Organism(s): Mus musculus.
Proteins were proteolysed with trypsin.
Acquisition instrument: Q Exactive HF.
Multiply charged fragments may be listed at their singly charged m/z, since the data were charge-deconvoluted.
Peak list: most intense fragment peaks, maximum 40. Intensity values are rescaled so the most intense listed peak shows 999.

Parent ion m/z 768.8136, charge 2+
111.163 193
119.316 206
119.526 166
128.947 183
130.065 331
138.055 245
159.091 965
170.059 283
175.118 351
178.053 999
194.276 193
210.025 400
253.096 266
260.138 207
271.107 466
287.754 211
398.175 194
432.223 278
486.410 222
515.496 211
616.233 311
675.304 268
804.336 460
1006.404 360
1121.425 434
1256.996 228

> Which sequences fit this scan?
WTQDSDENEQER 99%

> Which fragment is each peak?
y1 175.118, y3 432.223, y5 675.304, y6 804.336, y8 1006.404, y9 1121.425, y10-H2O++ 616.233, b3-H2O 398.175, a2 260.138, Imm-W 159.091